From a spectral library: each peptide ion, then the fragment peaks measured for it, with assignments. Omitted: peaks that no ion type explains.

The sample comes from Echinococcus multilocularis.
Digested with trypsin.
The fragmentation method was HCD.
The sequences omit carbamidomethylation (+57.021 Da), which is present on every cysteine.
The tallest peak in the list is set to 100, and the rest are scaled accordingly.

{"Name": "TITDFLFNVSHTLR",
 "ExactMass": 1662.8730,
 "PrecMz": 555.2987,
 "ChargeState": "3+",
 "ions": [[120.081,66,"imm. F"],[158.092,2,"y1-NH3"],[175.119,12,"y1"],[187.144,100,"a2"],[189.087,3,"int. TD-CO"],[199.071,1,"int. TD-H2O"],[215.139,13,"b2"],[217.082,17,"int. TD"],[225.098,2,"int. SH"],[233.165,9,"int. FL-CO"],[235.107,6,"int. DF-CO"],[261.160,4,"int. FL"],[262.118,4,"int. FN"],[263.101,5,"int. DF"],[288.203,4,"y2"],[346.140,2,"int. TDF-H2O"],[361.186,2,"int. FNV"],[364.150,21,"int. TDF"],[375.204,2,"int. LFN"],[376.186,3,"int. DFL"],[389.250,4,"y3"],[477.232,3,"int. ITDF"],[487.267,5,"y8(2+)"],[526.313,10,"y4"],[543.805,2,"y9(2+)"],[595.336,1,"y5-H2O"],[596.316,2,"y5-NH3"],[613.342,23,"y5"],[712.407,10,"y6"],[809.425,2,"y7-NH3"],[826.453,21,"y7"],[956.489,3,"y8-NH3"],[973.519,30,"y8"],[1086.604,6,"y9"]]}
Posterior probability: 0.99

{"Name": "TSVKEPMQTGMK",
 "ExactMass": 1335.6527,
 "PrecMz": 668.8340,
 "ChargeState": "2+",
 "ions": [[101.071,4,"imm. Q"],[101.108,2,"imm. K"],[102.055,3,"imm. E"],[104.054,4,"imm. M"],[129.102,100,"y1-H2O"],[130.086,9,"y1-NH3"],[147.113,15,"y1"],[161.092,5,"a2"],[171.076,4,"b2-H2O"],[189.087,12,"b2"],[270.145,11,"b3-H2O"],[278.154,3,"y2"],[335.174,3,"y3"],[357.158,4,"int. PMQ"],[357.212,2,"int. VKE"],[436.220,8,"y4"],[444.245,1,"int. SVKE"],[525.261,3,"y9(2+)"],[527.281,5,"b5-H2O"],[530.260,4,"b10(2+)"],[545.292,9,"b5"],[547.256,2,"y5-NH3"],[564.281,3,"y5"],[646.270,2,"int. PMQTGM"],[695.320,3,"y6"],[773.393,2,"b7"],[774.369,2,"y7-H2O"],[792.374,42,"y7"],[903.403,10,"y8-H2O"],[921.419,14,"y8"],[1049.511,9,"y9"]]}
Posterior probability: 0.99

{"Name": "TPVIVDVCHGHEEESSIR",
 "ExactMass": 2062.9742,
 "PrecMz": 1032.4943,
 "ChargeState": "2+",
 "ions": [[158.093,3,"y1-NH3"],[169.134,17,"int. PV-CO"],[171.113,17,"a2"],[175.119,26,"y1"],[181.099,3,"b2-H2O"],[185.166,7,"int. VI-CO"],[195.089,4,"int. HG"],[197.129,28,"int. PV"],[199.108,34,"b2"],[213.161,8,"int. VI"],[271.179,3,"y2-NH3"],[280.165,18,"b3-H2O"],[288.204,4,"y2"],[298.098,4,"int. CH"],[298.176,100,"b3"],[310.212,22,"int. PVI"],[328.189,7,"int. IVD"],[375.237,3,"y3"],[383.266,18,"a4"],[393.252,7,"b4-H2O"],[409.285,7,"int. PVIV"],[411.261,37,"b4"],[427.256,6,"int. VIVD"],[462.267,24,"y4"],[482.338,5,"a5"],[492.321,5,"b5-H2O"],[510.333,9,"b5"],[524.309,8,"int. PVIVD"],[590.772,12,"y10(2+)"],[591.314,17,"y5"],[607.350,3,"b6-H2O"],[625.359,23,"b6"],[670.791,9,"y11(2+)"],[706.422,3,"b7-H2O"],[720.346,33,"y6"],[777.831,13,"y13(2+)"],[827.370,19,"y14(2+)"],[849.401,17,"y7"],[883.906,21,"y15(2+)"],[933.458,7,"y16(2+)"],[981.980,9,"y17(2+)"],[982.475,13,"y17(2+) 13C"],[986.457,22,"y8"],[1023.493,11,"p-H2O(2+)"],[1043.475,64,"y9"],[1180.533,41,"y10"],[1215.599,4,"b11"],[1323.543,7,"y11-NH3"],[1340.563,43,"y11"],[1439.635,30,"y12"],[1554.661,39,"y13"],[1653.727,35,"y14"],[1766.797,11,"y15"],[1865.905,3,"y16"]]}
Posterior probability: 0.99

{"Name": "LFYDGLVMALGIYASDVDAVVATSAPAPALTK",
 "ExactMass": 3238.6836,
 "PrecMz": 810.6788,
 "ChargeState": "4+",
 "ions": [[233.165,28,"a2"],[235.108,7,"int. YA"],[242.148,6,"int. ALG"],[248.160,11,"y2"],[249.159,4,"int. IY-CO"],[261.160,18,"b2"],[270.180,5,"int. GLV"],[277.154,4,"int. IY"],[282.181,9,"int. PAL"],[284.197,4,"int. LGI"],[286.141,15,"int. DGL"],[330.129,6,"int. DVD"],[334.174,5,"int. GIY"],[337.186,12,"int. APAP"],[357.175,3,"int. TSAP"],[361.243,6,"y3"],[383.228,5,"int. PALT"],[385.206,11,"int. DGLV"],[401.165,6,"int. DVDA"],[405.211,4,"int. GIYA"],[417.163,5,"int. SDVD"],[437.165,5,"int. YASD"],[449.205,3,"int. YDGL"],[450.273,10,"int. PAPAL"],[511.317,4,"y5-H2O"],[529.334,64,"y5"],[596.275,5,"b5"],[681.360,3,"a6"],[697.424,100,"y7"],[709.359,8,"b6"],[768.461,30,"y8"],[808.426,14,"b7"],[855.495,25,"y9"],[939.459,10,"b8"],[956.542,29,"y10"],[992.488,8,"b9-H2O"],[1009.556,8,"y11-H2O"],[1010.495,17,"b9"],[1027.579,31,"y11"],[1126.644,21,"y12"],[1180.609,18,"b11"],[1293.692,3,"b12"],[1411.769,3,"y15"]]}
Posterior probability: 0.99